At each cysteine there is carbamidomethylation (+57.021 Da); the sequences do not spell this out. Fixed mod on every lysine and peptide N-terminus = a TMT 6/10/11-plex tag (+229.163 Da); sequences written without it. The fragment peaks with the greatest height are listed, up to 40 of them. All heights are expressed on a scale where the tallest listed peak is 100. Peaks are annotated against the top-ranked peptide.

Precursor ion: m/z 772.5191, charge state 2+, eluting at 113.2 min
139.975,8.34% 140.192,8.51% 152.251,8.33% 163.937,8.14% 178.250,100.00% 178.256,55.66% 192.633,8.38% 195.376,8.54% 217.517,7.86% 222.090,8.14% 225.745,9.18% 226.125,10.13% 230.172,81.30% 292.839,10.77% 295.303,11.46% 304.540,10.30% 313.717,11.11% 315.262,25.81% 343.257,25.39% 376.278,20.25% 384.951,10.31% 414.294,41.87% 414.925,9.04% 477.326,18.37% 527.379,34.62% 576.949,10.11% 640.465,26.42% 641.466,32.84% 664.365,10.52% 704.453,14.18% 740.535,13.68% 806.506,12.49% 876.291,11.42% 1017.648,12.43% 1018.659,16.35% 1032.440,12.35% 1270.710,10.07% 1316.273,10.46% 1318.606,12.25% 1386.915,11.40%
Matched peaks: 376.278 y(1) | 477.326 y(2) | 704.453 y(4) | 1017.648 y(7) | 343.257 b(1) | 414.294 b(2) | 527.379 b(3) | 640.465 b(4) | 315.262 a(1) | 230.172 intact tag
Best hit: IAIIVTNLTK (high)
Modifications: only the fixed ones
Error: +7.9 ppm
Cleavages seen: 7 of 9
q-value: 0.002
Neutral mass: 1543.024 Da
Residues the ladder does not order: V5-T6, N7-L8

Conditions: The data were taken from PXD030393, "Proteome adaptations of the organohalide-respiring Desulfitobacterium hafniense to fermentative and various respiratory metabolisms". The material is from Desulfitobacterium hafniense DCB-2. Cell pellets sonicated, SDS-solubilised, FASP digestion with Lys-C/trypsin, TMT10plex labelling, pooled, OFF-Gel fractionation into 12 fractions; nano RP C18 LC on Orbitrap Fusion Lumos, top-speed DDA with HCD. The digesting enzyme was trypsin. Spectra from Orbitrap Fusion Lumos, fragmentation method HCD.